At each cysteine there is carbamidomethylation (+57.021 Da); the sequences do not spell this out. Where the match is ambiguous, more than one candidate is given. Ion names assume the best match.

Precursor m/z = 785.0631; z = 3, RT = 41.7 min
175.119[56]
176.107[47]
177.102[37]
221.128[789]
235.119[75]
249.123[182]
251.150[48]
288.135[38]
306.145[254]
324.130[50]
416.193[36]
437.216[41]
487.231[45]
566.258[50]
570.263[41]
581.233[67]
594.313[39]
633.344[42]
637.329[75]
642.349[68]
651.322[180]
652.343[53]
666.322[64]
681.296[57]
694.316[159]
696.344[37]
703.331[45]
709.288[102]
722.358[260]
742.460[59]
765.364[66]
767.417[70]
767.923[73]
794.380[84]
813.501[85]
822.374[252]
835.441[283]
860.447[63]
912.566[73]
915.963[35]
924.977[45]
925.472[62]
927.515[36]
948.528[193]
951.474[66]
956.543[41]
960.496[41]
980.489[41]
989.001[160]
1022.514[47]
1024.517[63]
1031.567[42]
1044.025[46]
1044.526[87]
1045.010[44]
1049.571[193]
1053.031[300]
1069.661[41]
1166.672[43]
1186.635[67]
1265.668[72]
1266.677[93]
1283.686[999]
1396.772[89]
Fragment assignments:
- 175.119: y1 +R
- 651.322: y6
- 722.358: y7 +A
- 835.441: y8 +L
- 948.528: y9 +L
- 1049.571: y10 +T
- 1186.635: y11 +H
- 1283.686: y12 +P
- 642.349: y12++
- 1396.772: y13 +L
- 767.417: y14++ +H
- 860.447: y16++ +AD
- 924.977: y17++ +E
- 960.496: y18++ +A
- 703.331: b14++
- 1031.567: y10-H2O
- 1265.668: y12-H2O
- 1266.677: y12-NH3
- 633.344: y12-H2O++
- 915.963: y17-H2O++
- 951.474: y18-H2O++
- 416.193: b5-H2O
- 487.231: b6-H2O
- 694.316: b14-H2O++
- 235.119: internal PH
- 251.150: internal HL
- 288.135: internal AFS-H2O
- 306.145: internal AFS
- 324.130: internal ADH
- 437.216: internal ADHL
- 767.923: y14++ iso1
- 925.472: y17++ iso1
Ranked matches:
#1 AFGASAEADHLPHTLLAGNAFSR (confidence 99%)
PTMs: none
Formula: C104H157N31O32
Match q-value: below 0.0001
Residues the ladder does not order: A1-S5, A8-D9, G18-S22

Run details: Enzyme: trypsin. Data were collected with HCD fragmentation on Q Exactive HF.